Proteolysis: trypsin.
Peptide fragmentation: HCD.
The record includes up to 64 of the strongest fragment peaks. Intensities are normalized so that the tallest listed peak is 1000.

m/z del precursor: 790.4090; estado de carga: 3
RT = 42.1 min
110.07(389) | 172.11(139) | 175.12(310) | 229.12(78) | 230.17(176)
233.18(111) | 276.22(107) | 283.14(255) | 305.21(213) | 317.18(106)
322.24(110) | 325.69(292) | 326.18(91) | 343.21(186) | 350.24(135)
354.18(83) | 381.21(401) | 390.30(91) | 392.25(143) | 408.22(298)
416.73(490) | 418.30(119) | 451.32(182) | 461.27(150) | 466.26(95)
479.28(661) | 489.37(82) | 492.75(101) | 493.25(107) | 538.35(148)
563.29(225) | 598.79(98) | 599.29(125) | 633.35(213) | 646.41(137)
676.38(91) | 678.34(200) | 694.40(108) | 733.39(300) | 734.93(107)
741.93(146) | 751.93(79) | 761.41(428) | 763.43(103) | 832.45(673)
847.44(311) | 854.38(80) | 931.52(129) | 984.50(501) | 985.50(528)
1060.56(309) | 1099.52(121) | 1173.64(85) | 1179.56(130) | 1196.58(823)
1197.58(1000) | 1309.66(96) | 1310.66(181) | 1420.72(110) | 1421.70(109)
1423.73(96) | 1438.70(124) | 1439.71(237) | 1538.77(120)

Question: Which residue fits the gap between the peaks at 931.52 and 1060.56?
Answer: The gap equals 129.04 and corresponds to glutamate (E), which has a residue mass of 129.04.

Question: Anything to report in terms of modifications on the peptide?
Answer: Yes, this peptide has a TMTpro tag on the N-terminus.

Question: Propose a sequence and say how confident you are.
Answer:
* [+304.2071]-SSPGQAVELPDHNGLGYPAR: almost certain

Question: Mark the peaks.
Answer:
110.07: immonium H
172.11: y3^2+
175.12: y1
229.12: internal VE
283.14: internal PGQ
305.21: whole tag
326.18: y3-NH3
343.21: y3
354.18: internal PGQA
392.25: b1
461.27: b2-H2O
479.28: b2
492.75: y9^2+
493.25: y9^2+ M+1
563.29: y5
598.79: y11^2+
599.29: y11^2+ M+1
633.35: b4
676.38: y6
733.39: y7
761.41: b5
832.45: b6
847.44: y8
931.52: b7
984.50: y9
985.50: y9 M+1
1060.56: b8
1099.52: y10
1173.64: b9
1179.56: y11-NH3
1196.58: y11
1197.58: y11 M+1
1309.66: y12
1438.70: y13

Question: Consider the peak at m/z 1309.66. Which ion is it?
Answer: The signal at m/z 1309.66 is annotated y12: the last 12 residues (LPDHNGLGYPAR), charge 1+.

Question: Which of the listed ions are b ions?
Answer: b1, b2, b4, b5, b6, b7, b8 and b9.

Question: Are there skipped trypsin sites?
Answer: None present.